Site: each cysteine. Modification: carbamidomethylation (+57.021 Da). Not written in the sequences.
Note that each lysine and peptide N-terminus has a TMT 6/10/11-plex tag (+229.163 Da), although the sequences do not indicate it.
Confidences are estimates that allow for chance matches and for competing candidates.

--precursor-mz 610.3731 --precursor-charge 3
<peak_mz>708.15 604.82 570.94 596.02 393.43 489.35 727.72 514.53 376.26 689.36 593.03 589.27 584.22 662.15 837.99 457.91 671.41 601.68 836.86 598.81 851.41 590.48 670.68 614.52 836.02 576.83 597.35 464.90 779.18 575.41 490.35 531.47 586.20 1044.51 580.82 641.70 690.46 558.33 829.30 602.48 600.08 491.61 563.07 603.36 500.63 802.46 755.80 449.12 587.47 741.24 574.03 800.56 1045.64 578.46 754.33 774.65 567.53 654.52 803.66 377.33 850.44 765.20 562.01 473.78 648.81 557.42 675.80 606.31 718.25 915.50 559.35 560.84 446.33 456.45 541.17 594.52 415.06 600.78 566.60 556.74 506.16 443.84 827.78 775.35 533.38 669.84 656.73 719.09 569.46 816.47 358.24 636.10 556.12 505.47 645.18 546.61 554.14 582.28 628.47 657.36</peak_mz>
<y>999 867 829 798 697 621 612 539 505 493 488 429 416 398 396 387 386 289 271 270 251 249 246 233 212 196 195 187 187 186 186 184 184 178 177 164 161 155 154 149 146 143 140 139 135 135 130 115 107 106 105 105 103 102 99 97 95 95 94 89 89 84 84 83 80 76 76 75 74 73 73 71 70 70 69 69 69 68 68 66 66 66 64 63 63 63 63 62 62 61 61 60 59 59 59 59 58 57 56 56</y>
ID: FRHDEIISLLK
P(correct): 0.99
PTMs: only the fixed ones
Chemical formula: C79[13C]8H143N19[15N]2O21
Error: -0.1 ppm
Share of listed intensity explained: 31%
Cleavages seen: 8 of 10
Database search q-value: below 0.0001
Organism: Mus musculus
Precursor neutral mass: 1828.097 Da
Order taken from the database: F1-R2, H3-D4
Peak assignments:
m/z 376.26: y1
m/z 489.35: y2
m/z 689.36: y4
m/z 802.46: y5
m/z 915.50: y6
m/z 1044.51: y7
m/z 648.81: y9++
m/z 533.38: b2
m/z 393.43: b4++
m/z 457.91: b5++
m/z 514.53: b6++
m/z 570.94: b7++
m/z 614.52: b8++
m/z 727.72: b10++
m/z 358.24: y1-H2O
m/z 490.35: y2 isotope
m/z 690.46: y4 isotope
m/z 1045.64: y7 isotope

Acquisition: Sample from Mus musculus. Digestion enzyme: trypsin. The fragmentation method was CID. Fragments were measured at unit resolution, so match them within 0.5 m/z.